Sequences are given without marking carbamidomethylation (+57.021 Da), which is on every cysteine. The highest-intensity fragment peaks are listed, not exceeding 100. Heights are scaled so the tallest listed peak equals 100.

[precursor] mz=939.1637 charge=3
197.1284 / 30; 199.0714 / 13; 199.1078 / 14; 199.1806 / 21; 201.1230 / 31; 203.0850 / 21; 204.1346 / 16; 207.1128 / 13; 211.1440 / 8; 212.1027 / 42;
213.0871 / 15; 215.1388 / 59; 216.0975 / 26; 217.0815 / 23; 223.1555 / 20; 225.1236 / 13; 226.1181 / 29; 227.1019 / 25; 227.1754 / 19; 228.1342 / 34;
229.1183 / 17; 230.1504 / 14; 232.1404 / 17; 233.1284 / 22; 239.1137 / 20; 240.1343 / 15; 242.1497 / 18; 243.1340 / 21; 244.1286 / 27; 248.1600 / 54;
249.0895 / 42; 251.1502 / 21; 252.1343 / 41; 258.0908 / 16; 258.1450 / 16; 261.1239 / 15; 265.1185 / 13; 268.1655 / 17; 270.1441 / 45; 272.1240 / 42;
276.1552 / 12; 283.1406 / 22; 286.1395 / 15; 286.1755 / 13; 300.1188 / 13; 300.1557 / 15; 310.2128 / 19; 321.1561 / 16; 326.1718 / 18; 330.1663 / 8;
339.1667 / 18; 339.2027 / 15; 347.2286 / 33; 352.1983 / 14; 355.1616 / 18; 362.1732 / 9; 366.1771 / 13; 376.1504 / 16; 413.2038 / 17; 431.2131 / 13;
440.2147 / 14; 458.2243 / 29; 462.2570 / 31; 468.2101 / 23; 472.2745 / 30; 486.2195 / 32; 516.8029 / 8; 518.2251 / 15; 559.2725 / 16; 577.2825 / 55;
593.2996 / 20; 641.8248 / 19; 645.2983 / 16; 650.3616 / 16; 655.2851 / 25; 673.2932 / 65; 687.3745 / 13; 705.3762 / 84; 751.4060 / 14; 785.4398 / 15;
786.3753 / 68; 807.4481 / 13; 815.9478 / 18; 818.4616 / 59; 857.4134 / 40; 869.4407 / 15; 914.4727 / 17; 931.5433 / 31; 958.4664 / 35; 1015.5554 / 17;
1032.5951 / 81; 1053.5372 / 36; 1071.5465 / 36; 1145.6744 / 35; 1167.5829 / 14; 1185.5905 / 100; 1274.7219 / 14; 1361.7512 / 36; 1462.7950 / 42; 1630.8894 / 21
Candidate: N[+0.9840]GVYTHIATLNPATSEITLIKDDVTK
Chance of being right: 0.98
Modifications: deamidation on N1
Molecular formula: C124H203N31O43
Monoisotopic mass: 2814.4651 Da
Mass error: +1.5 ppm
Measured neutral mass: 2814.469 Da
Peak identities: 248.1600 -> y(2) | 347.2286 -> y(3) | 462.2570 -> y(4) | 577.2825 -> y(5) | 705.3762 -> y(6) | 818.4616 -> y(7) | 931.5433 -> y(8) | 1032.5951 -> y(9) | 516.8029 -> y(9)++ | 1145.6744 -> y(10) | 1274.7219 -> y(11) | 1361.7512 -> y(12) | 1462.7950 -> y(13) | 1630.8894 -> y(15) | 815.9478 -> y(15)++ | 1015.5554 -> y(19)++ | 272.1240 -> b(3) | 673.2932 -> b(6) | 786.3753 -> b(7) | 857.4134 -> b(8) | 958.4664 -> b(9) | 1071.5465 -> b(10) | 1185.5905 -> b(11) | 593.2996 -> b(11)++ | 641.8248 -> b(12)++ | 230.1504 -> y(2)-H2O | 559.2725 -> y(5)-H2O | 687.3745 -> y(6)-H2O | 518.2251 -> b(5)-H2O | 655.2851 -> b(6)-H2O | 1053.5372 -> b(10)-H2O | 1167.5829 -> b(11)-H2O | 244.1286 -> a(3) | 645.2983 -> a(6) | 197.1284 -> internal TL-H2O | 199.0714 -> internal SE-H2O | 199.1806 -> internal LI-CO | 201.1230 -> internal VT | 212.1027 -> internal NP | 215.1388 -> internal TL | 217.0815 -> internal SE | 223.1555 -> internal HI-CO | 225.1236 -> internal EI-H2O | 227.1754 -> internal LI | 228.1342 -> internal LN | 239.1137 -> internal TH | 243.1340 -> internal EI | 251.1502 -> internal HI | 252.1343 -> internal PAT-H2O | 265.1185 -> internal YT | 268.1655 -> internal IAT-H2O | 270.1441 -> internal PAT | 283.1406 -> internal NPA | 286.1755 -> internal IAT | 330.1663 -> internal SEI | 352.1983 -> internal THI | 431.2131 -> internal TSEI | 458.2243 -> internal KDDV | 486.2195 -> internal PATSE

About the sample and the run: Digestion was done with trypsin. Which instrument and fragmentation? Q Exactive and HCD.